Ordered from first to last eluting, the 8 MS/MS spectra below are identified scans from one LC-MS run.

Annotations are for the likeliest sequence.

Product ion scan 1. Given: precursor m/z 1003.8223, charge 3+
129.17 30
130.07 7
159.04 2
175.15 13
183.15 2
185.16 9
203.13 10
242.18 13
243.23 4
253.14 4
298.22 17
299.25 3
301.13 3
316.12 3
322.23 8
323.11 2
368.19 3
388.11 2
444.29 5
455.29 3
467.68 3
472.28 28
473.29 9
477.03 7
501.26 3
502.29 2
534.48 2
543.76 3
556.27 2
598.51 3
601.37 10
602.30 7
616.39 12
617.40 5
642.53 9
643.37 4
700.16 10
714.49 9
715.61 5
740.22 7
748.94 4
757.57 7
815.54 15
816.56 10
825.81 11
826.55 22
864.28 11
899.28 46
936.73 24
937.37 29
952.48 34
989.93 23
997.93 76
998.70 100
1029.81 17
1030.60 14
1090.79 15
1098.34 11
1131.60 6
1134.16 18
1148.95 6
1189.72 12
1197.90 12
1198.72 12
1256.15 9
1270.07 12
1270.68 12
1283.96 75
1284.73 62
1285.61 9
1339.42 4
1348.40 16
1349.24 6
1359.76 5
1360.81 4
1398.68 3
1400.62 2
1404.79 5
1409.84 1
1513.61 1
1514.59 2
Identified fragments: y1 +R (175.15), y4 +PLS (472.28), y5 +E (601.37), y5++ (301.13), y6 +I (714.49), y7 +T (815.54), y8 +H (952.48), y8++ (477.03), y11++ +SED (642.53), y12 +D (1398.68), y12++ (700.16), y13++ +D (757.57), y14++ +H (825.81), y20++ (1197.90), y22++ +GD (1283.96), y24+++ +LK (936.73), b2 +TT (203.13), b3 +L (316.12), b4 +K (444.29), b5 +G (501.26), b6 +D (616.39), b12 (1359.76), b15++ +HDD (864.28), b18++ +SED (1029.81), b19++ +H (1098.34), b22++ +TIE (1270.07), y4-NH3 (455.29), b2-H2O (185.16), b3-H2O (298.22), prec-H2O+++ (997.93), W immonium (159.04), y4 13C (473.29), b6 13C (617.40), y6 13C (715.61), y7 13C (816.56), b12 13C (1360.81)
Best hit: TTLKGDQSWITKHDDSEDHTIEPLSR [99%]
PTMs: none | Molecular formula: C128H201N37O47 | Share of listed intensity explained: 48% | Taxon: Mus musculus

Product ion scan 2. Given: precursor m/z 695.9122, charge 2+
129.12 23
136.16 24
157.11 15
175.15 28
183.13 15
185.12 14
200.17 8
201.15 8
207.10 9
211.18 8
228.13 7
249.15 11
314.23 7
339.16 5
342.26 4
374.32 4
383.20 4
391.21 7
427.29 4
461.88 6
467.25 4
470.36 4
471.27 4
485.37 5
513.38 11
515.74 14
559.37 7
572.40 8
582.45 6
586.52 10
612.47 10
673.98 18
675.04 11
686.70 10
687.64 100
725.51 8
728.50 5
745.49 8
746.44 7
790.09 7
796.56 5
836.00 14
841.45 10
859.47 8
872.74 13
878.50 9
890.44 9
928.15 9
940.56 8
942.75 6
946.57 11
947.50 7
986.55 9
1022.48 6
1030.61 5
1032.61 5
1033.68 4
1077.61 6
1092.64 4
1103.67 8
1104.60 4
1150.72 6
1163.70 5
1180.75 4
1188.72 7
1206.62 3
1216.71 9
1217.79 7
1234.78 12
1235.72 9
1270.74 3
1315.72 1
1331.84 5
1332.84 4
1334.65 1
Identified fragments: y1 +R (175.15), y7 (878.50), y9 +TI (1092.64), y10 +A (1163.70), y10++ (582.45), y11 +A (1234.78), b2 +RA (228.13), b5 +ATI (513.38), b6 +V (612.47), b7 +I (725.51), b9 +QS (940.56), b10 +Y (1103.67), b11 +L (1216.71), y1-H2O (157.11), b2-NH3 (211.18), b4-NH3 (383.20), a1 (129.12), a2 (200.17), a5 (485.37), a11 (1188.72), Y immonium (136.16), b10 13C (1104.60), y11 13C (1235.72)
Best hit: RAATIVIQSYLR [99%]
PTMs: none | Molecular formula: C62H107N19O17 | Share of listed intensity explained: 33% | Taxon: Mus musculus

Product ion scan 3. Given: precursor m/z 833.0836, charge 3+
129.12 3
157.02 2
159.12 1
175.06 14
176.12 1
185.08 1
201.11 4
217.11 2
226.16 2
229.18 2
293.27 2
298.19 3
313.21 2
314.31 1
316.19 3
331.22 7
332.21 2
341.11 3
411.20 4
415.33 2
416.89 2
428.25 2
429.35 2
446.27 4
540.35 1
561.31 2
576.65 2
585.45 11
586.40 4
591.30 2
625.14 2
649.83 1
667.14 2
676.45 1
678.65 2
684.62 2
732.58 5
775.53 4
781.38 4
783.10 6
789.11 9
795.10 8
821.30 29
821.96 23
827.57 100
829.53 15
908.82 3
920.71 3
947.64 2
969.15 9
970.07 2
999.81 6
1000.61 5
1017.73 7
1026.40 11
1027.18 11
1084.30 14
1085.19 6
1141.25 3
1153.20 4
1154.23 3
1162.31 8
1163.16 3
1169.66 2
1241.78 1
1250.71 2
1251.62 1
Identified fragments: y1 +R (175.06), y2 +R (331.22), y3 +D (446.27), b2 +DL (229.18), b3 +S (316.19), b17++ (969.15), b19++ +DD (1084.30), b20++ +R (1162.31), b3-H2O (298.19), b4-H2O (411.20), b20-H2O++ (1153.20), a2 (201.11), y20-H2O+++ or y20-NH3+++ (789.11), b18++ or y17-H2O++ (1026.40)
Best hit: DLSLPVMSRPHFGLDRDDDRR [99%]
PTMs: none | Molecular formula: C105H169N35O34S | Share of listed intensity explained: 23% | Taxon: Mus musculus

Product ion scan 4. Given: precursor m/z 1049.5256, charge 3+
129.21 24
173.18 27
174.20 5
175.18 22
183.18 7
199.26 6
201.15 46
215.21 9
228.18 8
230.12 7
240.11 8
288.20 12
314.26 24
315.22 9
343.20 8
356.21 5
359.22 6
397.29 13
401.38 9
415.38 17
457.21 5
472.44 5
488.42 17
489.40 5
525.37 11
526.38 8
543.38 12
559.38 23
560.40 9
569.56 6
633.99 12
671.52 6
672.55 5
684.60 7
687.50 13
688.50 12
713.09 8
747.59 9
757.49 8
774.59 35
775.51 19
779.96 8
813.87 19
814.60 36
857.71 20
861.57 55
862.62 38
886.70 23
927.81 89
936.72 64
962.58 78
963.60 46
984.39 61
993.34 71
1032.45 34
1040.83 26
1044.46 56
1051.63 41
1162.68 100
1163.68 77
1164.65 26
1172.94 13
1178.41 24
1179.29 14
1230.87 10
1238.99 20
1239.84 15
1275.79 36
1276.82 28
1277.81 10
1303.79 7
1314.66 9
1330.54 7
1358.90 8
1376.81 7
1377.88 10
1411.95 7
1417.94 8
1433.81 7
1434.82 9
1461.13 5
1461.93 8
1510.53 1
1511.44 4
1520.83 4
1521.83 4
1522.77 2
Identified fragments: y1 +R (175.18), y2 +L (288.20), y3 +L (401.38), y4 +S (488.42), y5 +A (559.38), y6 +Q (687.50), y7 +S (774.59), y8 +S (861.57), y9 +T (962.58), y11 +LS (1162.68), y12 +L (1275.79), y13 +T (1376.81), y14 +G (1433.81), y15 +S (1520.83), y24++ (1238.99), b2 +SL (201.15), b3 +L (314.26), b4 +T (415.38), b5 +Q (543.38), b6 +K (671.52), b10++ (569.56), b11++ +E (633.99), b12++ +T (684.60), b13++ +G (713.09), b15++ +SD (813.87), b16++ +S (857.71), b18++ +GT (936.72), b19++ +L (993.34), b24++ (1230.87), y7-NH3 (757.49), y13-H2O (1358.90), b2-H2O (183.18), b4-H2O (397.29), a2 (173.18), b5-H2O or y10++ (525.37), y4 13C (489.40), y5 13C (560.40), y7 13C (775.51), y8 13C (862.62), y9 13C (963.60), y11 13C (1163.68), y12 13C (1276.82)
Best hit: SLLTQKPHCEETGSDSGTLLSTSSQASLLR [99%]
PTMs: none | Molecular formula: C130H220N38O50S | Share of listed intensity explained: 60% | Taxon: Mus musculus

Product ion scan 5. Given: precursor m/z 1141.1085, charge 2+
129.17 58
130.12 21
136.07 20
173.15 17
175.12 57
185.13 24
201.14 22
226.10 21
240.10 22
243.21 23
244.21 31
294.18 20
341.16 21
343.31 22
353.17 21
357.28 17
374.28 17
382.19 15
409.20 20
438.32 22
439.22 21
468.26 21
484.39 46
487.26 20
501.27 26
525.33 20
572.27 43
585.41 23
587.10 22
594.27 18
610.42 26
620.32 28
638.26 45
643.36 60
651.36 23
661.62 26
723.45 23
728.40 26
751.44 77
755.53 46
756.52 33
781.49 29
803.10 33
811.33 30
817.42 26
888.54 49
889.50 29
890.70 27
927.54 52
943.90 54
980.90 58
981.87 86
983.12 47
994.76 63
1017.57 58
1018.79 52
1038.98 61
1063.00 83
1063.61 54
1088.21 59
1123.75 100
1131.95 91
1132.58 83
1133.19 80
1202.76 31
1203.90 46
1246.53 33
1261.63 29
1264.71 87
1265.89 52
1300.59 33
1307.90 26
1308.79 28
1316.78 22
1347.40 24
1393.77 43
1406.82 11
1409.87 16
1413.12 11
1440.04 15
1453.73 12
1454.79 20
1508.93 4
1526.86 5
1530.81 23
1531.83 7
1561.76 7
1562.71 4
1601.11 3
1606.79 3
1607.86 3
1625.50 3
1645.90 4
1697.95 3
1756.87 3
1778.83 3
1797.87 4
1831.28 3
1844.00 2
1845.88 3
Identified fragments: y1 +R (175.12), y4 +PLV (484.39), y5 +T (585.41), y7 +GL (755.53), y11 (1264.71), y12 +E (1393.77), y13 +H (1530.81), y15 +LL (1756.87), y16 +S (1844.00), y18++ +GS (994.76), y19++ +H (1063.00), b3 +GVH (294.18), b5 +GS (438.32), b6 +S (525.33), b7 +L (638.26), b8 +L (751.44), b9 +H (888.54), b10 +E (1017.57), b14 (1526.86), b17 +GLT (1797.87), b7-H2O (620.32), b14-H2O (1508.93), a2 (129.17), a7 (610.42), a8 (723.45), prec-H2O++ (1131.95), Y immonium (136.07), b9 13C (889.50), y11 13C (1265.89), y13 13C (1531.83)
Best hit: GVHGSSLLHEAQFYGLTPLVR [99%]
PTMs: none | Molecular formula: C104H161N29O29 | Share of listed intensity explained: 36% | Taxon: Mus musculus

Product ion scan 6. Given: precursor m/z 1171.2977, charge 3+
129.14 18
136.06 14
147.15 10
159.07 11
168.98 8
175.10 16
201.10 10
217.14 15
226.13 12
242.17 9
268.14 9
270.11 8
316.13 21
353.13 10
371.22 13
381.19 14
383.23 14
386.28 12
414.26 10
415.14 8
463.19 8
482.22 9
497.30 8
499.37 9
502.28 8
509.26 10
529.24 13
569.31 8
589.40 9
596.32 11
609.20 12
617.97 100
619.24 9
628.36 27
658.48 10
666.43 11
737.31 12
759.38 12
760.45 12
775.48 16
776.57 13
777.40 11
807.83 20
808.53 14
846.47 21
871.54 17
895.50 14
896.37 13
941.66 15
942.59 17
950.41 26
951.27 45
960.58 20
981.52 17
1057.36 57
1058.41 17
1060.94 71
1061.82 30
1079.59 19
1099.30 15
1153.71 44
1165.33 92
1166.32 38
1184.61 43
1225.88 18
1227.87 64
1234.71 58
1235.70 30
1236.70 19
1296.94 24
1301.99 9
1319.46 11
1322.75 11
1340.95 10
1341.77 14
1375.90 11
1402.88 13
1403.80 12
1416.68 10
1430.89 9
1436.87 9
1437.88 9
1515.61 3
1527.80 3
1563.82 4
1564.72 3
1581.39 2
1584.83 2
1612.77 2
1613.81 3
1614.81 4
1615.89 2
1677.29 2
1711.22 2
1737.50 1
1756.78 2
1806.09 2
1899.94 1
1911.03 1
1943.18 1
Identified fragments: y1 +K (147.15), y3 +HS (371.22), y5 +SA (529.24), y11++ (569.31), y12 +P (1234.71), y12++ (617.97), y14 +PV (1430.89), y15++ +S (759.38), y19 (1899.94), y19++ (950.41), y23+++ (775.48), y28++ (1436.87), b5 (414.26), b14 (1416.68), b16 +PV (1612.77), y1-H2O (129.14), y2-NH3 (217.14), y3-H2O (353.13), y23-H2O++ (1153.71), b6-H2O (509.26), b17-H2O++ (846.47), b25-H2O++ (1227.87), a5 (386.28), a6 (499.37), prec-H2O+++ (1165.33), Y immonium (136.06), y12 13C (1235.70)
Best hit: GSLGVLLGGDYRVEPVPSTPSPVPPSTPLLSAHSK [90%]
PTMs: none | Molecular formula: C158H255N41O49 | Share of listed intensity explained: 39% | Taxon: Mus musculus

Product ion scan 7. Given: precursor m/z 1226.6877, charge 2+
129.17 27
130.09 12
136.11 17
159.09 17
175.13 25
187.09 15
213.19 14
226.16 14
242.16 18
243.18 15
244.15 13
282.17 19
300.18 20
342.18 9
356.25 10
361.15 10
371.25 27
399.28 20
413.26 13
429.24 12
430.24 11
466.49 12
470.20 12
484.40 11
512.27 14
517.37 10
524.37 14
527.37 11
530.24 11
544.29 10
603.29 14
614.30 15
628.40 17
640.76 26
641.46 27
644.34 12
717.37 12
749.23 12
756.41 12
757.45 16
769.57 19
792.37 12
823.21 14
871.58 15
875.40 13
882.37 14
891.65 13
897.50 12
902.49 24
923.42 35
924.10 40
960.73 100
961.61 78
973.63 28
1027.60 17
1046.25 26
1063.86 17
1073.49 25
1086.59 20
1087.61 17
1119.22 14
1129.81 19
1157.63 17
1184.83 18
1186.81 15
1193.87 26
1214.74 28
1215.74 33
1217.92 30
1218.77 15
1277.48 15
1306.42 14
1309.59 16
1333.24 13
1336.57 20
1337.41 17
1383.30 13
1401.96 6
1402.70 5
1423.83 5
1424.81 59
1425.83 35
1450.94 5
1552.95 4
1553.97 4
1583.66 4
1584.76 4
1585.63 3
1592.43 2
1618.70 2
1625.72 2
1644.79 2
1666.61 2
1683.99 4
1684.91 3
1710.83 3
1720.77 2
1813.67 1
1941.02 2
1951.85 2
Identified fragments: y4 (517.37), y6 +AE (717.37), y8 +GQ (902.49), y9 +A (973.63), y10 +L (1086.59), y11 +A (1157.63), y12 +G (1214.74), y14 +PL (1424.81), y15 +Q (1552.95), y16 +M (1683.99), y18 +EQ (1941.02), y19++ +L (1027.60), b2 +VS (187.09), b3 +L (300.18), b4 +V (399.28), b5 +L (512.27), b6 +E (641.46), b7 +Q (769.57), y1-H2O (129.17), y5-H2O (628.40), b3-H2O (282.17), a2 (159.09), a4 (371.25), a5 (484.40), prec-H2O++ (1217.92), y10 13C (1087.61), y14 13C (1425.83), y15 13C (1553.97), y16 13C (1684.91)
Best hit: VSLVLEQMQPLGALAGQAELTRK [99%]
PTMs: none | Molecular formula: C107H186N30O33S | Share of listed intensity explained: 34% | Taxon: Mus musculus

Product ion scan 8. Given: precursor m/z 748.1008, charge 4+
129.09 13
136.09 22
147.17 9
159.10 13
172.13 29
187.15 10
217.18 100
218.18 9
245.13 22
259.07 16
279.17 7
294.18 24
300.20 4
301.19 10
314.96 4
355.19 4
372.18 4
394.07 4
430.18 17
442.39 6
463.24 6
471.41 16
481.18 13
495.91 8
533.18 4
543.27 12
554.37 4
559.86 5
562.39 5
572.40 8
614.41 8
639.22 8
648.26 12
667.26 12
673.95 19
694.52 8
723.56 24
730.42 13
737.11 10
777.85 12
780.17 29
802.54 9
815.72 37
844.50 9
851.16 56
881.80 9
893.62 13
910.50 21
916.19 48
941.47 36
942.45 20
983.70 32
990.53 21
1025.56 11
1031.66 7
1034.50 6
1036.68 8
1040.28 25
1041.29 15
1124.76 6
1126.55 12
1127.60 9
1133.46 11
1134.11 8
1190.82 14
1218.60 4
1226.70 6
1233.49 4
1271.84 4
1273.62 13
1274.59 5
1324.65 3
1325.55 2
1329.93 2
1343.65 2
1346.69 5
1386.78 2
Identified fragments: y1 +K (147.17), y2 +F (294.18), y4 +YD (572.40), y6 +SA (730.42), y7 +N (844.50), y8 +P (941.47), y8++ (471.41), y10 +GQ (1126.55), y11 +F (1273.62), y12 +L (1386.78), y17++ (983.70), y18++ +I (1040.28), y19++ +W (1133.46), y20++ +D (1190.82), y22++ +DY (1329.93), y23+++ +S (916.19), b2 +ML (245.13), b13++ (802.54), y1-H2O (129.09), y4-H2O (554.37), a2 (217.18), Y immonium (136.09), W immonium (159.10), y8 13C (942.45), y10 13C (1127.60), y11 13C (1274.59)
Best hit: MLSDYDWINAEKHLFGQPNSAYDFK [99%]
PTMs: none | Molecular formula: C137H193N33O41S | Share of listed intensity explained: 46% | Taxon: Mus musculus

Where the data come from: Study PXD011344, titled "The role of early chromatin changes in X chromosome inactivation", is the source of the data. The sample was prepared from Mus musculus. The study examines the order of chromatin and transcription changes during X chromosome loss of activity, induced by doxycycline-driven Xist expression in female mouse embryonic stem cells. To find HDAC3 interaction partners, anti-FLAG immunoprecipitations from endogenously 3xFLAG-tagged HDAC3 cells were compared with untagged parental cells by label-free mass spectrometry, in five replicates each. Conditions of this sample: strain: TX1072 female embryonic stem cell line or derived clone; material: embryonic stem cell nuclear extract; extract: anti-FLAG immunoprecipitation, on-bead digest. enzyme=trypsin. Fragmentation by HCD; spectra measured on Orbitrap Fusion. Fragment tolerance: 0.5 m/z.